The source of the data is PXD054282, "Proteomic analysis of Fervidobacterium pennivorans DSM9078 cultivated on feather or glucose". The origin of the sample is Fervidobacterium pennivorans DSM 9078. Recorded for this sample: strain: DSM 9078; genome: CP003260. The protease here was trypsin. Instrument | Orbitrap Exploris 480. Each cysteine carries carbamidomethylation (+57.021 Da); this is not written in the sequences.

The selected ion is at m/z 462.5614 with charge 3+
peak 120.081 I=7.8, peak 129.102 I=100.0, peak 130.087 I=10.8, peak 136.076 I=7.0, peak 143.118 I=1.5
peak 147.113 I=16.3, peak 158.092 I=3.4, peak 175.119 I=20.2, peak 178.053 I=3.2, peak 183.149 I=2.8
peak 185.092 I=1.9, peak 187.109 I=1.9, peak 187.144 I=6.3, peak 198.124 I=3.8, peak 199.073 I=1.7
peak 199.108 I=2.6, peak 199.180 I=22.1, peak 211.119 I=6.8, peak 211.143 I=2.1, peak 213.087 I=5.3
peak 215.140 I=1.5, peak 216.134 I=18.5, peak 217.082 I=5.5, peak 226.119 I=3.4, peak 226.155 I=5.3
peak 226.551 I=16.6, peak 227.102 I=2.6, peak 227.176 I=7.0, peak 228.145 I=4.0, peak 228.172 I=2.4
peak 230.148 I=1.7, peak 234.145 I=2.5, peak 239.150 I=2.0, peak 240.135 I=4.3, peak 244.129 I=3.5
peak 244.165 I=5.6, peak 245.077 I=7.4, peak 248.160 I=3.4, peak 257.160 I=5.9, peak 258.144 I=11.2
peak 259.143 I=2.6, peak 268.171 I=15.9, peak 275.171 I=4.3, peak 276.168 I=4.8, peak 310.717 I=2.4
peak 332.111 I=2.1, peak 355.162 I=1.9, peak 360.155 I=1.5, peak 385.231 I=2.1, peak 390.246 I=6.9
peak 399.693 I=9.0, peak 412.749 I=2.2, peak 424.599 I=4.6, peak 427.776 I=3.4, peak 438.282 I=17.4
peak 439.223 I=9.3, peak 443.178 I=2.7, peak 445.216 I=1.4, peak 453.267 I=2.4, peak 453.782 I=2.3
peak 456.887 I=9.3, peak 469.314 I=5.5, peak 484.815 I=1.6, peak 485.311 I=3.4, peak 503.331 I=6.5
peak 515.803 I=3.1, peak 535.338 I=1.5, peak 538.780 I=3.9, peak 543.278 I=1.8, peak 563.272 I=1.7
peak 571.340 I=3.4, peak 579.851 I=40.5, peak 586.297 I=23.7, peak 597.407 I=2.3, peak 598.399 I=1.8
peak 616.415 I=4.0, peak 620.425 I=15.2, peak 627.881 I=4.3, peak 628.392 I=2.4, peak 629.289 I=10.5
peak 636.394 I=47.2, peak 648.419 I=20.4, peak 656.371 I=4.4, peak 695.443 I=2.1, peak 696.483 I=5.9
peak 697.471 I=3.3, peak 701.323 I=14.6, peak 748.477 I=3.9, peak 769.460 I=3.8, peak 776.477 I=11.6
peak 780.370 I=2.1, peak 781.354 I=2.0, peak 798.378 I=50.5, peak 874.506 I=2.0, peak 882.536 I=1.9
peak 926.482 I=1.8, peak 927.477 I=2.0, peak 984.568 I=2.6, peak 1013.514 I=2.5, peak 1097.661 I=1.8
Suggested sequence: KDESKPDFYTR (confident)
Monoisotopic mass: 1384.6623 Da | Precursor error: +0.1 ppm | Species: Fervidobacterium pennivorans | Measured neutral mass: 1384.662 Da | Residues whose order the peaks leave open: none
Marked peaks:
120.081  immonium F
136.076  immonium Y
158.092  y1-NH3
175.119  y1
216.134  a2
226.119  b2-H2O
227.102  b2-NH3
244.129  b2
259.143  y2-NH3
276.168  y2
332.111  int DES
355.162  b3-H2O
360.155  int PDF
399.693  y6²⁺
439.223  y3
443.178  b4-NH3
456.887  prec-NH3³⁺
563.272  y9-NH3²⁺
586.297  y4
629.289  y10²⁺
701.323  y5
780.370  y6-H2O
781.354  y6-NH3
798.378  y6
926.482  y7
927.477  y7 isotope
1013.514  y8
Another precursor seems to contribute: ARPLPIQK/2 at m/z 461.80, with y1 147.113, b2 228.145, y2 275.171, b4 438.282, y4 485.311, b5 535.338, b6 648.419, y6 695.443, b7 776.477